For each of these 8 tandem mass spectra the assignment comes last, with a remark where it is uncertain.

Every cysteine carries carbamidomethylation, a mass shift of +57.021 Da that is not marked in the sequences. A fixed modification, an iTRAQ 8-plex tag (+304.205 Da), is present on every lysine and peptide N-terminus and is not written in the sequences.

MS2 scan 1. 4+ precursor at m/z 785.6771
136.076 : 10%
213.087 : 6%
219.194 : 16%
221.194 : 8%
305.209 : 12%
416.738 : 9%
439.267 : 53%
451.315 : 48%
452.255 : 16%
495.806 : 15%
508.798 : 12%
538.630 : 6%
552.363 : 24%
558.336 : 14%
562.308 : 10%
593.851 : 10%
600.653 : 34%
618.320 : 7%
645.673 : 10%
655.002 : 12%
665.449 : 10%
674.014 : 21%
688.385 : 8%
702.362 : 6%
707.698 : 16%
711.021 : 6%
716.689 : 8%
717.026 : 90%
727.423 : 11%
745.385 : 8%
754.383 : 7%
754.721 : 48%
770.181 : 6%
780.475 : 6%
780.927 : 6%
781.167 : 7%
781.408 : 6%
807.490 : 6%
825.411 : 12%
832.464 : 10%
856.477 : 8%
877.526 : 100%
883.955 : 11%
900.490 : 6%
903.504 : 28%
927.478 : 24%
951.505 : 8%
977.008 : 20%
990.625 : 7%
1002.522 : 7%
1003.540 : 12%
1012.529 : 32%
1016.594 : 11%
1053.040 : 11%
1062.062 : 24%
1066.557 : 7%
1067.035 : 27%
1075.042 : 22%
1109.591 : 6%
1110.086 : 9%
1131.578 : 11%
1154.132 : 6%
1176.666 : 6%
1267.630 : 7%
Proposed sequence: AVDLEAIVAVSSKEEAQTAIDSGAR with an M+1 precursor
Est. probability: 90%
Mods: only the fixed ones
Organism: Phaeodactylum tricornutum
Identified fragments: 305.209: whole tag; 618.320: y6; 780.927: parent-H2O 4+; 781.167: parent-NH3 4+; 832.464: b5; 883.955: y14 2+; 903.504: b6; 927.478: y15 2+; 977.008: y16 2+; 1012.529: y17 2+; 1016.594: b7; 1062.062: y18 2+; 1109.591: y19-H2O 2+; 1110.086: y19-NH3 2+; 1154.132: y20 2+

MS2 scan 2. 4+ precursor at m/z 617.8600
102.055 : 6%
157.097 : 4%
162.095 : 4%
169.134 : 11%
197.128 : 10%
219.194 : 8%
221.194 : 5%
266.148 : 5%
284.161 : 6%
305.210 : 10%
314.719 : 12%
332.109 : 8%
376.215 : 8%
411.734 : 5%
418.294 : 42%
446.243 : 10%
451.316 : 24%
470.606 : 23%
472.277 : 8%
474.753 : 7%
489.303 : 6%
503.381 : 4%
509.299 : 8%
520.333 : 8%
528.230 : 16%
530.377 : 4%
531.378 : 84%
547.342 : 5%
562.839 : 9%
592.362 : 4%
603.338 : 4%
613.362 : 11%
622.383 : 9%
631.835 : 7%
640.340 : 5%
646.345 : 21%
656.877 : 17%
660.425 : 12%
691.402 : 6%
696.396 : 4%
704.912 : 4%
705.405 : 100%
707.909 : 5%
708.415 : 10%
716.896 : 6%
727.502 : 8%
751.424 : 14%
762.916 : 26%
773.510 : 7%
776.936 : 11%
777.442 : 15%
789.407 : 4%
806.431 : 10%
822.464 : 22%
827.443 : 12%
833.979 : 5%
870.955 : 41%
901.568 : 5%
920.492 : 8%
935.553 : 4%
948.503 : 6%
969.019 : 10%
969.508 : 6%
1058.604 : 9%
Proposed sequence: LIPVSEDPSTFAGIERK with an M+1 precursor
Est. probability: 99%
Mods: only the fixed ones
Organism: Phaeodactylum tricornutum
Identified fragments: 102.055: Imm-E; 169.134: PV-CO internal; 197.128: PV internal; 266.148: PVS-H2O internal; 284.161: PVS internal; 305.210: whole tag; 332.109: SED internal; 418.294: b1; 451.316: y1; 470.606: y10 3+; 489.303: y6 2+; 503.381: a2; 528.230: PVSED internal; 531.378: b2; 562.839: y7 2+; 613.362: y8 2+; 646.345: y15 3+; 656.877: y9 2+; 696.396: y10-H2O 2+; 705.405: y10 2+; 727.502: b4; 762.916: y11 2+; 827.443: y12 2+; 870.955: y13 2+; 920.492: y14 2+; 969.019: y15 2+; 1058.604: b7

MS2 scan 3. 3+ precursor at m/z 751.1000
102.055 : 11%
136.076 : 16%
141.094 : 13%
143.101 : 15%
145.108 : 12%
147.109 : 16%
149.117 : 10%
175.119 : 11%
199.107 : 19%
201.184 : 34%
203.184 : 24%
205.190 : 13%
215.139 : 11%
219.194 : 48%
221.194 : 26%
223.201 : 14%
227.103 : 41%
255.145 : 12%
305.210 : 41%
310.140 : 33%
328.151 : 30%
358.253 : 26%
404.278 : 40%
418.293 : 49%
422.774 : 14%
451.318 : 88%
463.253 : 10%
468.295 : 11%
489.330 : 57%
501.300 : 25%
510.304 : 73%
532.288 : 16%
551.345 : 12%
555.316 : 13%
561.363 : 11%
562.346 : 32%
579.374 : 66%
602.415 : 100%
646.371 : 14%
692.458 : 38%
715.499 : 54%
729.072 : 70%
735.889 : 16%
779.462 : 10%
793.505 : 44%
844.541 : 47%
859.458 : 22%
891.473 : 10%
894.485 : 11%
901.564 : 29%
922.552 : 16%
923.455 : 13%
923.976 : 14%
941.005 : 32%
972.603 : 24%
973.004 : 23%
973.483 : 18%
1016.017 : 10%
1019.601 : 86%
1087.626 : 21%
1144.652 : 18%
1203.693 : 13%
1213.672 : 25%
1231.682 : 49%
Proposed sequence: IAILEGADGSPETLQK with an M+1 precursor
Est. probability: 99%
Mods: only the fixed ones
Organism: Phaeodactylum tricornutum
Identified fragments: 102.055: Imm-E; 199.107: PE-CO internal; 215.139: TL internal; 227.103: PE internal; 305.210: whole tag; 310.140: PET-H2O internal; 328.151: PET internal; 418.293: b1; 451.318: y1; 489.330: b2; 501.300: y6-H2O 2+; 510.304: y6 2+; 561.363: y2-H2O; 562.346: y2-NH3; 579.374: y2; 602.415: b3; 692.458: y3; 715.499: b4; 793.505: y4; 844.541: b5; 901.564: b6; 922.552: y5; 972.603: b7; 1019.601: y6; 1087.626: b8; 1144.652: b9; 1213.672: b10-H2O; 1231.682: b10

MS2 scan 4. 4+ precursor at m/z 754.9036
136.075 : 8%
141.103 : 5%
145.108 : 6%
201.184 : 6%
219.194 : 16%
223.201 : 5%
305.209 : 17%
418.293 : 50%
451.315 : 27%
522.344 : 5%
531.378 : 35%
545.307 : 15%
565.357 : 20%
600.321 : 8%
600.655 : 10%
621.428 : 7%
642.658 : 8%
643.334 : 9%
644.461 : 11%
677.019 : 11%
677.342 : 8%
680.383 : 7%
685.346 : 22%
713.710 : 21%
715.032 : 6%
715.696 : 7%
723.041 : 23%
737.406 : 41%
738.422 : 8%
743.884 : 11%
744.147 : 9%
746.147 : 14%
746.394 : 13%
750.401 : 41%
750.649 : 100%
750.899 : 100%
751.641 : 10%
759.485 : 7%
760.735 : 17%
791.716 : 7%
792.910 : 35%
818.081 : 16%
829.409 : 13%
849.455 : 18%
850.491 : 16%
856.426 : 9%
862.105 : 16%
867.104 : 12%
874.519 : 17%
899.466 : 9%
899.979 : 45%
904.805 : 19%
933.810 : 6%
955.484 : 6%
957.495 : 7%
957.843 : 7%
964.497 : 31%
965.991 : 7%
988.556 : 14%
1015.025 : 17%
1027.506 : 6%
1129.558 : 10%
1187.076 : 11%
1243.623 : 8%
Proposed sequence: IILDDNTETIVEVQQLLGDNK plus a calcium ion in place of two protons (+37.947 Da), site not determined
Est. probability: 90%
Organism: Phaeodactylum tricornutum
Identified fragments: 305.209: whole tag; 418.293: b1; 451.315: y1; 531.378: b2; 565.357: y2; 644.461: b3; 680.383: y3; 737.406: y4; 750.401: parent-H2O 4+; 750.649: parent-NH3 4+; 750.899: parent-NH3 4+ isotope; 759.485: b4; 792.910: y11 2+; 849.455: y12 2+; 850.491: y5; 874.519: b5; 899.979: y13 2+; 955.484: y14-H2O 2+; 964.497: y14 2+; 988.556: b6; 1015.025: y15 2+; 1129.558: y17 2+; 1187.076: y18 2+; 1243.623: y19 2+

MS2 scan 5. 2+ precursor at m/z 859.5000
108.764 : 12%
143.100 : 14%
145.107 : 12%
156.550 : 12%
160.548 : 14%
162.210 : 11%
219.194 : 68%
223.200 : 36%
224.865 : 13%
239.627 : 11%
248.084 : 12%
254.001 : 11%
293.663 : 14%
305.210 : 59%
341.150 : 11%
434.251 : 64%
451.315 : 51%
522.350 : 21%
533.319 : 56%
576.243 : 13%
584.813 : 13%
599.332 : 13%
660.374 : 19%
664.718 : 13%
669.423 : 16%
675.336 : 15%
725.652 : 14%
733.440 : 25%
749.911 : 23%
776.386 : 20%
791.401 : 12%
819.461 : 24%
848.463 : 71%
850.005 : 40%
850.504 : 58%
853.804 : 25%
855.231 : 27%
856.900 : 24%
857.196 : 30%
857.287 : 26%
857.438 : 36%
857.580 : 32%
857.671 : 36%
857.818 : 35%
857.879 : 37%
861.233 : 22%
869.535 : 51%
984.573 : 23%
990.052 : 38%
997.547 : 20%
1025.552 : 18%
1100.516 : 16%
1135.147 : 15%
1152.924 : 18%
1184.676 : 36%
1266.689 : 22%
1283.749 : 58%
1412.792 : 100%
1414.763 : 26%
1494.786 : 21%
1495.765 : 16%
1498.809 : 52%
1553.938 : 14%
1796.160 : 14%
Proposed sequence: EVTVDSIFAK with an M+1 precursor
Est. probability: 99%
Mods: only the fixed ones
Organism: Phaeodactylum tricornutum
Identified fragments: 305.210: whole tag; 434.251: b1; 451.315: y1; 522.350: y2; 533.319: b2; 669.423: y3; 733.440: b4; 848.463: b5; 850.005: parent-H2O 2+; 850.504: parent-NH3 2+; 869.535: y5; 984.573: y6; 1184.676: y8; 1266.689: b9; 1283.749: y9

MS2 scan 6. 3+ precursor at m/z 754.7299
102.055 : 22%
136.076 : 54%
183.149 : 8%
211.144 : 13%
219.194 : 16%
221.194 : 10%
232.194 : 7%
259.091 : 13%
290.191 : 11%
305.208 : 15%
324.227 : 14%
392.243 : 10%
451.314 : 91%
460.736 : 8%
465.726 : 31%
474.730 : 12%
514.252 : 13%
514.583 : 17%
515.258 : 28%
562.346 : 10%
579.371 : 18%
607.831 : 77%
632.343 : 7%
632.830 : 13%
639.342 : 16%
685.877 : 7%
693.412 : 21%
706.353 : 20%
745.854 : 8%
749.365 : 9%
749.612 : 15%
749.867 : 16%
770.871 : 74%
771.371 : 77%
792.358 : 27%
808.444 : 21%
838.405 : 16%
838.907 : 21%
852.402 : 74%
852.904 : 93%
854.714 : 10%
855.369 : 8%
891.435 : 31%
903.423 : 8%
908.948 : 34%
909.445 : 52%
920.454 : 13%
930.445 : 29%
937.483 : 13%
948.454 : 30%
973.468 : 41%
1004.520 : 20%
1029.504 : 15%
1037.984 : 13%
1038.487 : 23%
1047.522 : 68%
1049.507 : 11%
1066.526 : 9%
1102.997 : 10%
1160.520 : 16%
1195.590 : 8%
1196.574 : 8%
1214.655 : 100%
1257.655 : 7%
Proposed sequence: SPDGEGTVPILVCSDLAAR with an M+1 precursor
Est. probability: 90%
Mods: only the fixed ones
Organism: Phaeodactylum tricornutum
Identified fragments: 102.055: Imm-E; 324.227: PIL internal; 392.243: b1; 607.831: y11 2+; 632.343: y6; 792.358: y7; 891.435: y8; 920.454: a7; 930.445: b7-H2O; 948.454: b7; 1004.520: y9; 1029.504: b8-H2O; 1047.522: b8; 1214.655: y11; 1257.655: b10

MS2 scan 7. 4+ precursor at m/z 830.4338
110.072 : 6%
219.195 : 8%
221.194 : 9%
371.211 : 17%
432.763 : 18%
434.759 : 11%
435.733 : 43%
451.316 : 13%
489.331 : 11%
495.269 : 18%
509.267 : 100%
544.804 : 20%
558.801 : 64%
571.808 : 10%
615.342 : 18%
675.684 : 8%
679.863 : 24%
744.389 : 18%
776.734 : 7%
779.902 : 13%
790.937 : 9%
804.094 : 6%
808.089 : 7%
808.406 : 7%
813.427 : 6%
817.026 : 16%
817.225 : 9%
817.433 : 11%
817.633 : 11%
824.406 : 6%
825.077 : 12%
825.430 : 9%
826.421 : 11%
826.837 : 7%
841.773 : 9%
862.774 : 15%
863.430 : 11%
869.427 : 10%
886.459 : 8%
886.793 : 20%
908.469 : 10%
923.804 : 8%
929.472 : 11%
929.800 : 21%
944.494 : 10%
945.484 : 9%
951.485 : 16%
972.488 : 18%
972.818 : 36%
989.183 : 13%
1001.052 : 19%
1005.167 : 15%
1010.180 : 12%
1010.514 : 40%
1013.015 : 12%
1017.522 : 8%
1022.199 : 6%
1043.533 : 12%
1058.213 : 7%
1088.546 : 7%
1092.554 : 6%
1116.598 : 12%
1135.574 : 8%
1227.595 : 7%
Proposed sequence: ETVVNWFDGRNDPILDYDGAREK with an M+1 precursor
Est. probability: 55%
Identified fragments: 432.763: y5 2+; 451.316: y1; 495.269: y10 3+; 571.808: y7 2+; 790.937: y11 2+; 824.406: y18 3+; 869.427: b12 2+; 1088.546: b16 2+; 1227.595: b18 2+

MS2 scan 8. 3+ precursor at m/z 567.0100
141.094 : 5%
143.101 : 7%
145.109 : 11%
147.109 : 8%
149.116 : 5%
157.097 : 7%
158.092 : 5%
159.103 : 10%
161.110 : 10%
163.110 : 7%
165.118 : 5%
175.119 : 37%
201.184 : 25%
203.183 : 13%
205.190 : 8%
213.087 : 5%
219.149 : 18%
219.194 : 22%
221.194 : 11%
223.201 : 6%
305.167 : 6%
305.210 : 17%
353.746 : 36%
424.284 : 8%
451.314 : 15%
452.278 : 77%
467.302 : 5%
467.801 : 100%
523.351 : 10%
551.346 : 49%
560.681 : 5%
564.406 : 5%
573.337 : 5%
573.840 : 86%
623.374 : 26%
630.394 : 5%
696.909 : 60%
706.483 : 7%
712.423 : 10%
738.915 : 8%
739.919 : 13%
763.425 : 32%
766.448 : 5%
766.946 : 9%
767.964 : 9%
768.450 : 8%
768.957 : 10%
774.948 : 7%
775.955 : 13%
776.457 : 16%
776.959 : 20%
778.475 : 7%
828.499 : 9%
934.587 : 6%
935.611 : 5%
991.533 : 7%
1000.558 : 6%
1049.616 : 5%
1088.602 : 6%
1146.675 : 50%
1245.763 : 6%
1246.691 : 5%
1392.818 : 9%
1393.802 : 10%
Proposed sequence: FVPDLDKVR with an M+2 precursor
Est. probability: 99%
Mods: only the fixed ones
Organism: Phaeodactylum tricornutum
Identified fragments: 158.092: y1-NH3; 175.119: y1; 213.087: PD internal; 305.210: whole tag; 353.746: y3 2+; 424.284: a1; 452.278: b1; 467.801: y5 2+; 523.351: a2; 551.346: b2; 573.840: y7 2+; 623.374: y8 2+; 630.394: b3-H2O; 706.483: y3; 712.423: b7 2+; 763.425: b4; 934.587: y5; 991.533: b6; 1049.616: y6; 1146.675: y7

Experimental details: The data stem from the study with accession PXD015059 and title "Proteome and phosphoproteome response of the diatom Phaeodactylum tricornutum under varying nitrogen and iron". Derived from Phaeodactylum tricornutum. Proteins were digested with trypsin. Which instrument? LTQ Orbitrap Velos.